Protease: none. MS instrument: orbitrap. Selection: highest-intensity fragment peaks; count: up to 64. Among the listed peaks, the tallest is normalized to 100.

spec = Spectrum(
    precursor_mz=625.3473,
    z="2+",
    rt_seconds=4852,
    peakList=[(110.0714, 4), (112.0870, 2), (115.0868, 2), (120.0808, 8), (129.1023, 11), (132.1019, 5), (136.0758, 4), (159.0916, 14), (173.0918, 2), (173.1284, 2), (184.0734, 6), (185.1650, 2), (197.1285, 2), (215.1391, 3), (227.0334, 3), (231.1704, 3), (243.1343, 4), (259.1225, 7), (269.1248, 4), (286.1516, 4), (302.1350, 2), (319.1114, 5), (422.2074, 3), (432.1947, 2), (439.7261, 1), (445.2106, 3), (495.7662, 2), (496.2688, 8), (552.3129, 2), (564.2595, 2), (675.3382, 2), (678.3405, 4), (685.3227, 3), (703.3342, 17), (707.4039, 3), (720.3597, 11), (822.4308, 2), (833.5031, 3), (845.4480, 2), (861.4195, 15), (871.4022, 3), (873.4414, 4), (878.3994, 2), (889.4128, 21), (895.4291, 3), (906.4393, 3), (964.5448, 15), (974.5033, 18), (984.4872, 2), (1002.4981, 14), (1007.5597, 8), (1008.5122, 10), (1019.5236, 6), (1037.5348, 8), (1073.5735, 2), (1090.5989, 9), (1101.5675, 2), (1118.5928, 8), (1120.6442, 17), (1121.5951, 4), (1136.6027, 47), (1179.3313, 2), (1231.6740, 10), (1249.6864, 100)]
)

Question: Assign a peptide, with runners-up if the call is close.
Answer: ERMFRWLVL (high)

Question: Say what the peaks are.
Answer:
112.0870 imm R-NH3
120.0808 imm F
132.1019 y1
159.0916 imm W
231.1704 y2
269.1248 b2-NH3
286.1516 b2
445.2106 b6-NH3²⁺
552.3129 y8-NH3²⁺
564.2595 b4
703.3342 b5-NH3
720.3597 b5
833.5031 y6
889.4128 b6-NH3
906.4393 b6
964.5448 y7
1002.4981 b7-NH3
1019.5236 b7
1090.5989 a8
1101.5675 b8-NH3
1118.5928 b8
1120.6442 y8
1249.6864 prec

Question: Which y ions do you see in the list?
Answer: y1, y2, y6, y7 and y8.

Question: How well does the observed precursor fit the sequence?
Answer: Error in ppm: -0.1 (calculated m/z 625.3473).

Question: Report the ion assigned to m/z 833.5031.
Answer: The ion y6 gives the peak at m/z 833.5031; it corresponds to the last 6 residues (FRWLVL), charge 1+.

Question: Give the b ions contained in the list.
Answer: b2, b4, b5, b6, b7 and b8.